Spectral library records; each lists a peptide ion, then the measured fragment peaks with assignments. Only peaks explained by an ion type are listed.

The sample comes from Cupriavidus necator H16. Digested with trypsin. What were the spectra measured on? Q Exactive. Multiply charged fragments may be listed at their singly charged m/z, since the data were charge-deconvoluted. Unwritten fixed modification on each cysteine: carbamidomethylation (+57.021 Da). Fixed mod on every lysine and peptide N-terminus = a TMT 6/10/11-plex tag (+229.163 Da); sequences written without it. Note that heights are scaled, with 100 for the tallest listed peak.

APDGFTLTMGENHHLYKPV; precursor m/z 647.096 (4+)
[104.05,8.3] <immonium M>
[110.07,34.0] <immonium H>
[120.08,100.0] <immonium F>
[215.14,21.9] <y2>
[230.17,54.2] <tag ion>
[273.21,10.3] <a1>
[301.21,36.5] <b1>
[455.32,6.0] <KP internal>
[513.29,32.0] <b3>
[521.33,13.7] <YK internal>
[570.31,68.2] <b4>
[572.40,15.1] <y3>
[634.42,11.6] <LYK internal>
[689.38,24.2] <a5>
[717.38,48.4] <b5>
[735.46,26.1] <y4>
[771.47,12.8] <HLYK internal>
[790.43,6.2] <a6>
[800.42,46.5] <b6-H2O>
[818.43,36.1] <b6>
[848.55,24.7] <y5>
[985.61,23.5] <y6>
[1122.67,8.3] <y7>
[1422.78,18.7] <y10>
[1553.81,20.9] <y11>
[1637.85,18.2] <y12-NH3>
[1654.86,26.1] <y12>
[1767.95,6.2] <y13>
Probability: 99%